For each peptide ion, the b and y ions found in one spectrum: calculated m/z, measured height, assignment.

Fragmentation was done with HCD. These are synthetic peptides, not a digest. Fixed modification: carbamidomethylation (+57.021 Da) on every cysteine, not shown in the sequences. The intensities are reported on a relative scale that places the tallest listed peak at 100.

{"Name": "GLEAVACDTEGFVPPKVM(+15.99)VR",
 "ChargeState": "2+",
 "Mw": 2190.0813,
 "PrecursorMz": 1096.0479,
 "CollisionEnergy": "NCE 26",
 "mz_array": [175.12,371.19,421.22,470.26,520.29,541.30,688.37,701.33,745.44,816.36,842.49,861.42,910.96,941.56,946.47,1011.00,1046.45,1145.65,1250.54,1349.60,1375.74,1490.77,1721.83],
 "intensity_array": [3,14,3,9,4,4,3,2,3,5,100,9,3,12,3,3,3,16,11,26,9,3,4],
 "label": ["y1","b4","y3","b5","y4","b6","y12++","b7","y6","b8","y7","y15++","y16++","y8","y17++","y18++","b10","y10","b12","b13","y12","y13","y15"]}

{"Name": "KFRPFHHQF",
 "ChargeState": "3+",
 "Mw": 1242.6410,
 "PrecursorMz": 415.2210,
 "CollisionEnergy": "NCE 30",
 "mz_array": [166.09,276.17,294.14,338.70,407.23,431.20,475.76,484.75,539.79,558.28,568.26,676.39,812.38,813.45],
 "intensity_array": [55,5,19,2,16,23,94,21,18,100,2,3,6,18],
 "label": ["y1","b2","y2","b5++","b6++","y3","b7++","y7++","b8++","y8++","y4","b5","y6","b6"]}

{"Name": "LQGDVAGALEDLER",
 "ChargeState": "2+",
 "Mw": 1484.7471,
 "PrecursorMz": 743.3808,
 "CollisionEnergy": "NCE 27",
 "mz_array": [175.12,242.15,299.17,304.16,414.20,417.25,423.22,487.25,513.27,532.27,536.79,584.30,622.81,641.33,661.32,686.84,712.36,774.40,825.45,845.44,902.46,954.49,973.49,1069.52,1072.56,1182.60,1187.59,1244.61,1311.64,1372.67],
 "intensity_array": [6,59,10,4,22,8,1,1,13,9,1,12,1,2,15,10,4,25,2,14,84,1,92,1,25,1,10,100,1,1],
 "label": ["y1","b2","b3","y2","b4","y3","y7++","y9++","b5","y4","y10++","b6","y12++","b7","y5","y13++","b8","y6","b9","y7","y8","b10","y9","b11","y10","b12","y11","y12","b13","y13"]}